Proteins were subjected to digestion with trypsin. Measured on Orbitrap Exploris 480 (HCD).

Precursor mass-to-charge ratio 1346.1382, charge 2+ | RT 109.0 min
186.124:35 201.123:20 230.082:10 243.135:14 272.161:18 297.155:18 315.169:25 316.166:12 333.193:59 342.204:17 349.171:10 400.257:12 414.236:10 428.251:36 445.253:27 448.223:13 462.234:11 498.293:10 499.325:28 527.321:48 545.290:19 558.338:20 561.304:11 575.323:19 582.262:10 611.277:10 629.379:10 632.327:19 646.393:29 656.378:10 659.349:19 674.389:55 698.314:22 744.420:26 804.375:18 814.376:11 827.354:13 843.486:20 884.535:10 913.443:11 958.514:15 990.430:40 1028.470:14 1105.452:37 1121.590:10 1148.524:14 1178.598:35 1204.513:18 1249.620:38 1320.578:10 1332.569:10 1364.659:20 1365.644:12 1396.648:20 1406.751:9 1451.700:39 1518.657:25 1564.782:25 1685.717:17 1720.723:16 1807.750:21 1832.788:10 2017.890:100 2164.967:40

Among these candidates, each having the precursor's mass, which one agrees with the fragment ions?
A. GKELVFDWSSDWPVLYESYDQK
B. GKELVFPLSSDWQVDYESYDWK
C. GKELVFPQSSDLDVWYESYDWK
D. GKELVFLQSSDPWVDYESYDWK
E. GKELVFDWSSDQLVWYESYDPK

Candidate B, GKELVFPLSSDWQVDYESYDWK.

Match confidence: high
Assignments:
mz,ion
333.193,y2
448.223,y3
611.277,y4
698.314,y5
827.354,y6
990.430,y7
1105.452,y8
1204.513,y9
1332.569,y10
1518.657,y11
1720.723,y13
1807.750,y14
2017.890,y16
2164.967,y17
186.124,b2
315.169,b3
428.251,b4
527.321,b5
674.389,b6
884.535,b8
316.166,y2-NH3
297.155,b3-H2O
656.378,b6-H2O
400.257,a4
499.325,a5
646.393,a6
201.123,LS internal
243.135,EL internal
342.204,ELV internal